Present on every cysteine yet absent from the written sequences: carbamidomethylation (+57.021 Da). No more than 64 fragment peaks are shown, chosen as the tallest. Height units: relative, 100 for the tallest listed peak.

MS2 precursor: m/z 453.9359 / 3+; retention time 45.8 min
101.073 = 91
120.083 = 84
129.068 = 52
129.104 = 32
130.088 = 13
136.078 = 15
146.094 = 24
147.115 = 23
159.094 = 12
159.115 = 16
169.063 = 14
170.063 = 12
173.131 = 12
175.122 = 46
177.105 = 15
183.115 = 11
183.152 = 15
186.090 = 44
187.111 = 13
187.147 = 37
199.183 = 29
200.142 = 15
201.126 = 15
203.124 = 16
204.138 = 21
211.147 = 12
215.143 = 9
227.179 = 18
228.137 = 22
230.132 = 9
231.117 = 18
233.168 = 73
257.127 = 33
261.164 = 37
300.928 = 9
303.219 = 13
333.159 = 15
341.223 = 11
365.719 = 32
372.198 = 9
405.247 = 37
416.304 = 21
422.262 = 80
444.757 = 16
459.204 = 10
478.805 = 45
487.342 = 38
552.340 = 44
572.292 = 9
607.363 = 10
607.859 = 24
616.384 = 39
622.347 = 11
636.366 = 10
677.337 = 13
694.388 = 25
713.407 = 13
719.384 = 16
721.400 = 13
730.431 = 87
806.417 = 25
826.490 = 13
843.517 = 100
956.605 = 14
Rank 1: AGQFILNEALKR
Confidence: very high, 99%
Other candidates: none
Modifications: none; Calculated mass: 1358.7670 Da; Cleavages seen: 10 of 11; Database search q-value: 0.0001; Protein: NAD(P)-dependent oxidoreductase (BTBSAS_10138, A0A1D2LC33); Protein's organism: Brochothrix thermosphacta; Observed mass: 1358.786 Da; Order taken from the database: A1-G2
Fragment assignments:
mz,ion
101.073,a2
120.083,Imm-F
129.068,b2
175.122,y1
186.090,internal GQ
199.183,internal IL-CO
200.142,y3-NH3²⁺
227.179,internal IL
228.137,internal LN
233.168,internal FI-CO
257.127,b3
261.164,internal FI
303.219,y2
333.159,internal GQF
341.223,internal ILN
365.719,y6²⁺
416.304,y3
422.262,y7²⁺
478.805,y8²⁺
487.342,y4
552.340,y9²⁺
607.363,y10-H2O²⁺
607.859,y10-NH3²⁺
616.384,y5
636.366,y11-NH3²⁺
713.407,y6-NH3
730.431,y6
826.490,y7-NH3
843.517,y7
956.605,y8

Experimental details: Recorded for this sample: material: bacterial cells; medium: meat simulation medium; time: exponential growth phase. The peptides result from digestion with trypsin. The measurements used Q Exactive HF-X as the mass spectrometer and HCD for fragmentation.